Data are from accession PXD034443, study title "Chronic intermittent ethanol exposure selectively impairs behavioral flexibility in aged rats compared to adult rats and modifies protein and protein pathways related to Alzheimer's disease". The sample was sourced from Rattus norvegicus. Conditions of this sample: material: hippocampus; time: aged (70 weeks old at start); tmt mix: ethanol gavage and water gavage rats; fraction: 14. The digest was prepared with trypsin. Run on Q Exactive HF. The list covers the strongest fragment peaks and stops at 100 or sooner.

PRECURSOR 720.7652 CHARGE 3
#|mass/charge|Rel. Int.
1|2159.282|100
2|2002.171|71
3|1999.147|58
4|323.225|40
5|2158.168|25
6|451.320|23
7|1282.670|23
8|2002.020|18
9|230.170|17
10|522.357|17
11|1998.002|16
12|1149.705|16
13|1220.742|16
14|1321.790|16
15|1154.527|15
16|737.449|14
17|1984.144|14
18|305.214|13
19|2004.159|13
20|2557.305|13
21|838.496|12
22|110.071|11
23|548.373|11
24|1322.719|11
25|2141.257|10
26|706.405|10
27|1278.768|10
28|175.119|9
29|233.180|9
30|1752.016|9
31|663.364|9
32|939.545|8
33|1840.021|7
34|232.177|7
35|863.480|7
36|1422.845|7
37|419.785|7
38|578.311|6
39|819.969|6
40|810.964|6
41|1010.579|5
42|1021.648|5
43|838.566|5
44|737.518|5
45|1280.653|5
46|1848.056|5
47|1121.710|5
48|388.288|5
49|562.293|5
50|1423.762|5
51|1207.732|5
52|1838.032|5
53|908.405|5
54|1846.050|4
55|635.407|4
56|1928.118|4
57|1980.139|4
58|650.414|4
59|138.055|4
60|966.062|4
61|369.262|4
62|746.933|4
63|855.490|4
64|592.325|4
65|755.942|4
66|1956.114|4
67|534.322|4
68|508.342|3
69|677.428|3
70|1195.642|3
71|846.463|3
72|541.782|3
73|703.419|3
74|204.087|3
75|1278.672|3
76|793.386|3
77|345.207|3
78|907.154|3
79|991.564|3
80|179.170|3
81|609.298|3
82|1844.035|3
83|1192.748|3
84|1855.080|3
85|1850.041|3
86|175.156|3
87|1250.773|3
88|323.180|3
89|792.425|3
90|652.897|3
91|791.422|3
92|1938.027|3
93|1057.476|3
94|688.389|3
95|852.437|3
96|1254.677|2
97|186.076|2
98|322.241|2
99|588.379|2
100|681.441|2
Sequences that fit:
1) (tmtpro)-K(tmtpro)TPSQATTSQAK(tmtpro) (confidence 99%)
Modifications: a TMTpro tag on the N-terminus, a TMTpro tag on K1 and a TMTpro tag on K12; Elemental formula: C75[13C]21H165N19[15N]6O29; Calculated mass: 2159.2732 Da; Source protein: Leukocyte receptor cluster member 4 (Mboat7, B5DFK0); Organism: Rattus norvegicus; Neutral mass: 2159.274 Da; Order not fixed by the main ion series: P3-Q5
What each peak is:
y1 451.320
y2 522.357
y4 737.449
tag ion 305.214
y5 838.496
y10 1322.719
y6 939.545
b2^2 419.785
b10^2 819.969
b10-H2O^2 810.964
y7 1010.579
b2 838.566
b1 737.518
y11 1423.762
y3 650.414
b1^2 369.262
b9-H2O^2 746.933
b11^2 855.490
b9^2 755.942
b8-H2O^2 703.419
b7-H2O^2 652.897